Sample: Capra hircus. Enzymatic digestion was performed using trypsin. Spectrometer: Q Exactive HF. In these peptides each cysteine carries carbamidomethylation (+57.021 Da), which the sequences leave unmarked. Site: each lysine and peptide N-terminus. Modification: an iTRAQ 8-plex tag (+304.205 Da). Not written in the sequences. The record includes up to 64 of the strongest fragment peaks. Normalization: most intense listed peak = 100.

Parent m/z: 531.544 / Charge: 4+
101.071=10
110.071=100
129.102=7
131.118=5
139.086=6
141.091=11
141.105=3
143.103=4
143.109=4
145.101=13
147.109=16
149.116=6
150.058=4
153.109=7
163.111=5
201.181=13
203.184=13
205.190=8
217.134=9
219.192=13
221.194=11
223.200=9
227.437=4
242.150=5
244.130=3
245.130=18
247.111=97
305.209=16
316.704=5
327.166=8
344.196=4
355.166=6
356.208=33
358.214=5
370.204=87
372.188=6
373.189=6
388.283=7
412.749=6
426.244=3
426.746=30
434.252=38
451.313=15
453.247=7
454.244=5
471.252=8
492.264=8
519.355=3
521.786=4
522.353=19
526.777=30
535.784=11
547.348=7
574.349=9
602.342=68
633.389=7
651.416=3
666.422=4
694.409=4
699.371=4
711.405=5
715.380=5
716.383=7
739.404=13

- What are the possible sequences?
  {"EPAHLMSLFGGKPM": "high, 99%"}

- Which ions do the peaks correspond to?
  110.071 H immonium | 247.111 y2 | 370.204 b4^2+ | 602.342 b3 | 434.252 b1 | 526.777 b7-18^2+ | 426.746 b5^2+ | 245.130 LM internal | 305.209 cleaved tag | 739.404 b4 | 535.784 b7^2+ | 574.349 a3 | 217.134 LM-28 internal | 492.264 b6^2+ | 547.348 GGK internal | 711.405 a4 | 150.058 y1